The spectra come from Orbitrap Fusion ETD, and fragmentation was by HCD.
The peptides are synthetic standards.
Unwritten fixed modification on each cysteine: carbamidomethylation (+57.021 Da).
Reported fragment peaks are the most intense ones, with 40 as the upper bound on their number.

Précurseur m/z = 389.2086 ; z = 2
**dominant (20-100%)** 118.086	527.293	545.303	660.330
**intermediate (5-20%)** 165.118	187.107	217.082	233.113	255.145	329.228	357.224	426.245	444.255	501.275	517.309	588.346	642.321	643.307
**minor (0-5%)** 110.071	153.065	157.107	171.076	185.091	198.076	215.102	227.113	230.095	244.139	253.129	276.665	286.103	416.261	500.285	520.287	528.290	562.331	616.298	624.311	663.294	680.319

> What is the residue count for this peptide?
Residues: 7.

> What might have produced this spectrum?
RSISTDV - highly likely / RTSVTDV - less likely
Another sequence also explains some of the peaks.

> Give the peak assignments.
b6 = 660.330, y1 = 118.086, b5-H2O = 527.293, b5 = 545.303, b3 = 357.224, y2 = 233.113, b4 = 444.255, a5 = 517.309, b4-H2O = 426.245, a3 = 329.228, b6-NH3 = 643.307, b6-H2O = 642.321, int(TD) = 217.082, y2-H2O = 215.102, a4 = 416.261, b2 = 244.139, b2-NH3 = 227.113

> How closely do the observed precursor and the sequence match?
The calculated m/z is 389.2087, so the error is -0.2 ppm.

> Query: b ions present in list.
b2, b3, b4, b5 and b6.